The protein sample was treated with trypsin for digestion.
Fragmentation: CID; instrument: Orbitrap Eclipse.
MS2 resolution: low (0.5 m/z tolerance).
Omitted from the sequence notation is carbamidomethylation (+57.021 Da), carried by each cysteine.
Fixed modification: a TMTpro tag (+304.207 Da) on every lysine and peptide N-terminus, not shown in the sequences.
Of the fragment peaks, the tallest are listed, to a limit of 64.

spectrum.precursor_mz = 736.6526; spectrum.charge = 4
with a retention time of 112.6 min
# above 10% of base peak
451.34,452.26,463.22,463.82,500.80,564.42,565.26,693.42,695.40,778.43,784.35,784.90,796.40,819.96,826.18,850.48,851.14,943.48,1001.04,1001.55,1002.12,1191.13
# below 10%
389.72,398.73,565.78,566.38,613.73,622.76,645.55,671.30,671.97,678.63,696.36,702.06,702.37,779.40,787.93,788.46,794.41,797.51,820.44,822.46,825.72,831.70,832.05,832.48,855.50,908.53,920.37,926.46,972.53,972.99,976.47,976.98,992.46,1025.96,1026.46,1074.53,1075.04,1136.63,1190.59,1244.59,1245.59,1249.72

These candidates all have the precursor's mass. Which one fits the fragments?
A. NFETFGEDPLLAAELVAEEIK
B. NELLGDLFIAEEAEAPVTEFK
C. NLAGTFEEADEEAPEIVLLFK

NFETFGEDPLLAAELVAEEIK, choice A. b and y ion matches: 14 for A, 4 for B and 3 for C.

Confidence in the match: 0.99
Fragment assignments:
451.34: y1
452.26: y1 iso1
564.42: y2
565.26: y2 iso1
566.38: b2
693.42: y3
695.40: b3
696.36: b3 iso1
778.43: b4-H2O
784.35: b11²⁺
796.40: b4
797.51: b4 iso1
819.96: b12²⁺
822.46: y4
850.48: y13²⁺
855.50: b13²⁺
926.46: b5-NH3
943.48: b5
972.99: y15²⁺
976.47: b15²⁺
1001.55: y16²⁺
1025.96: b16²⁺
1075.04: y17²⁺
1190.59: b19²⁺
1244.59: b8
1245.59: b8 iso1